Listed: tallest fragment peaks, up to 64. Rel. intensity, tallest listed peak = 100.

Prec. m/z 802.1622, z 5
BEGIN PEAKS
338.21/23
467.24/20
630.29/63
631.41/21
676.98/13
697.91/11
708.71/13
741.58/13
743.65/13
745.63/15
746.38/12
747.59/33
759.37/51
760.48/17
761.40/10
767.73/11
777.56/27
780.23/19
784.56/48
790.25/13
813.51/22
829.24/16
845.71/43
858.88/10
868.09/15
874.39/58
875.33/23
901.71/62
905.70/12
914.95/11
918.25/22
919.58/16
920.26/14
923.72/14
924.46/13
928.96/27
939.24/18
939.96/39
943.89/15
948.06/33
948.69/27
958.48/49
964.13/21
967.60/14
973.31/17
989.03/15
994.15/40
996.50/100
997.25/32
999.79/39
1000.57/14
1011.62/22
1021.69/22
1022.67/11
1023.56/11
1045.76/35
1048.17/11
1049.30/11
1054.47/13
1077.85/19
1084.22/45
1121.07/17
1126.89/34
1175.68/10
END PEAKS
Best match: FANSLDEYAPYDPEKDSHFHPIQIGNFDEYEYR (prob. 90%)
Mods: none | Elemental formula: C183H248N44O59 | Theoretical neutral mass: 4005.7758 Da | Matched intensity: 40% | Bond coverage: 10 of 32 | From protein: Small ribosomal subunit protein mS29 (Tb06.3A7.780, Q585C2) | Species: Trypanosoma brucei
Annotated peaks: {"y2": 338.21, "y3": 467.24, "y4": 630.29, "y4+i": 631.41, "y5": 759.37, "y5+i": 760.48, "b7": 777.56, "y6": 874.39, "y6+i": 875.33, "b23(3+)": 901.71, "b16-18(2+)": 919.58, "b25(3+)": 958.48, "b26(3+)": 996.50, "y24(3+)": 999.79, "b9": 1011.62, "b29(3+)": 1126.89}

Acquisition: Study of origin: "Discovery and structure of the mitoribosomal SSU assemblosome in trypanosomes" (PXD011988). Sample origin: Trypanosoma brucei brucei TREU927. Recorded for this sample: strain: TREU927; material: affinity-purified mitoribosomal small subunit assembly intermediate. The protease here was trypsin. Instrument used: LTQ Orbitrap Elite. Fragments were measured at unit resolution, so match them within 0.5 m/z.